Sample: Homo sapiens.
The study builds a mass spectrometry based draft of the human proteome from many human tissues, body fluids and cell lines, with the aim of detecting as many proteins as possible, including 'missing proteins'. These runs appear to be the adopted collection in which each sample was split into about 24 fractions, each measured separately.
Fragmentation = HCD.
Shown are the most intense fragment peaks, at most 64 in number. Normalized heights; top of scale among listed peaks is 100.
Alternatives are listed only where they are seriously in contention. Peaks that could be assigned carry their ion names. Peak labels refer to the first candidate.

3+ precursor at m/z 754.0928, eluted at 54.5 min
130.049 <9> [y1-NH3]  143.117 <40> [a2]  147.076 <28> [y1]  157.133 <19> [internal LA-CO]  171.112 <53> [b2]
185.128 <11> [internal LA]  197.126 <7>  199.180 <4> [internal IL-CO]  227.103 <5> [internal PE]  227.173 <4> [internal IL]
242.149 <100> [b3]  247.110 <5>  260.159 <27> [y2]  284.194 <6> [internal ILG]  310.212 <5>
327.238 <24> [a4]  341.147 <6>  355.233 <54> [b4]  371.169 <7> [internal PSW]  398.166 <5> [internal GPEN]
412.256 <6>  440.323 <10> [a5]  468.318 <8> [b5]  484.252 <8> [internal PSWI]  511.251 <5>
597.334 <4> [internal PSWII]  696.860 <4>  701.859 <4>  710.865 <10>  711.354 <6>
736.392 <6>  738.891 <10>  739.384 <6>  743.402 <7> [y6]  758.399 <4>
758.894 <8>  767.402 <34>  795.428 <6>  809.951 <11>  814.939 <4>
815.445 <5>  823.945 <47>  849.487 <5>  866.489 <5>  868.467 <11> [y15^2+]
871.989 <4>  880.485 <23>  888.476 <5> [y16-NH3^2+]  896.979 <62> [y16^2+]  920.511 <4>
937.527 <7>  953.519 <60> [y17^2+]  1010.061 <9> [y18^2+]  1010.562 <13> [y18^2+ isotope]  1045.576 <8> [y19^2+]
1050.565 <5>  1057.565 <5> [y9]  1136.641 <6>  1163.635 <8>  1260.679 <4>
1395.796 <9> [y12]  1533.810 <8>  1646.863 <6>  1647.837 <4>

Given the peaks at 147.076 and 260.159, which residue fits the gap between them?
The gap comes to 113.083. The residue that fits is leucine or isoleucine (L/I), residue mass 113.084.

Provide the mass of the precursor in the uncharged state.
2259.257 Da, which is the difference m/z − 1.00728 multiplied by 3.

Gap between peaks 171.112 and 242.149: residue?
The gap is 71.037, which matches alanine (A), residue mass 71.037.

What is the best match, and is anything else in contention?
- GLAILGPENPKIAKDPSWIIQ [confident]